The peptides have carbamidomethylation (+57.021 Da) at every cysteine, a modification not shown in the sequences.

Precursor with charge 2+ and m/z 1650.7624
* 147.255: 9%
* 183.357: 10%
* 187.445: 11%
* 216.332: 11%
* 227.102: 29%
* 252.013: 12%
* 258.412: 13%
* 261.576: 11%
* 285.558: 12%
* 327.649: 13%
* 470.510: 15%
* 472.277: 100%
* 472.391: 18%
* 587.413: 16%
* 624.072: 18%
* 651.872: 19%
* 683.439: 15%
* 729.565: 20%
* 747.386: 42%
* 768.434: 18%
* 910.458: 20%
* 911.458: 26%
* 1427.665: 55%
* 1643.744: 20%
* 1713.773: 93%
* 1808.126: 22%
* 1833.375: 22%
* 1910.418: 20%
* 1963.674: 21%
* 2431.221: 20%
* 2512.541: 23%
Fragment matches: y4 = 472.277, y7 = 747.386, y8 = 910.458, y16 = 1713.773
Interpretation: IGFPETAEEELEEIASENSDSIYSSTPEVK
Conf.: 60%
Neutral mass: 3299.510 Da

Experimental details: Sample origin: Mus musculus. The study identifies RNA sequence elements in mouse 3′ UTRs that direct transcripts to neurites, using a massively parallel reporter assay in neuronal cell lines. Proteins binding the identified localization elements were found by pull-down with desthiobiotinylated RNA probes from lysates of differentiated CAD or N2a cells, followed by LC-MS/MS. The sample: material: RNA pull-down eluate from differentiated neuronal cell lysate; extract: desthiobiotinylated RNA affinity purification. Digestion protease: trypsin. The instrument was Q Exactive HF. Peaks come from MaxQuant's processed lists, in which most multiply charged fragments are given as 1+.